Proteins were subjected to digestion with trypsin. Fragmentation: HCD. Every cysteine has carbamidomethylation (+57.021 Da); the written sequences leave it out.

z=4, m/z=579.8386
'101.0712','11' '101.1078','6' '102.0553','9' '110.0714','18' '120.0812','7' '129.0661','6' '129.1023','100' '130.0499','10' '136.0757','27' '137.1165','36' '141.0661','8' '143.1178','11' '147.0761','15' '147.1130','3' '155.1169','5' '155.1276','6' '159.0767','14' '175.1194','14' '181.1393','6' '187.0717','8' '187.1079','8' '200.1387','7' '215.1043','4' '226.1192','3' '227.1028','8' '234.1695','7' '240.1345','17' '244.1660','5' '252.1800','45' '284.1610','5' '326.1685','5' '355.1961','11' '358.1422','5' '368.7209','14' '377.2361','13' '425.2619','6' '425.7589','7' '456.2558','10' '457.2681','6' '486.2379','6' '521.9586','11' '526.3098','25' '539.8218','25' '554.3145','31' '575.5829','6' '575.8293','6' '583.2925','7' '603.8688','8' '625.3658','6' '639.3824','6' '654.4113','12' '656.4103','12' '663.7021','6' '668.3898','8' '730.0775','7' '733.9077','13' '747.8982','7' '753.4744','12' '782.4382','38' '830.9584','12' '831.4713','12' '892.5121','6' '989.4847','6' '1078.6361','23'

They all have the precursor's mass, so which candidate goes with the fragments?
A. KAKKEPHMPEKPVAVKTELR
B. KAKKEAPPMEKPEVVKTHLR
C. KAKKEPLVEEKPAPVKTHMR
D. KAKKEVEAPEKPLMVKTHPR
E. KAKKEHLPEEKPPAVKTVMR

B

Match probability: 0.99
Peak identities: y1 at 175.1194 | y3 at 425.2619 | y4 at 526.3098 | y5 at 654.4113 | y9 at 1078.6361 | y9^2 at 539.8218 | y10^2 at 603.8688 | y11^2 at 668.3898 | y12^2 at 733.9077 | y14^2 at 830.9584 | y14^3 at 554.3145 | y17^3 at 663.7021 | y19^3 at 730.0775 | b2 at 200.1387 | b6 at 656.4103 | b7 at 753.4744 | b7^2 at 377.2361 | b8^2 at 425.7589 | b14^2 at 782.4382 | b14^3 at 521.9586 | b6-17 at 639.3824 | b7-17^2 at 368.7209 | a1 at 101.1078 | precursor-17^4 at 575.5829 | internal PE at 227.1028 | internal PEV at 326.1685 | internal EKP at 355.1961 | internal PME at 358.1422 | internal PMEK at 486.2379 | internal PPMEK at 583.2925 | imm. E at 102.0553 | imm. H at 110.0714 | precursor-17^4 iso1 at 575.8293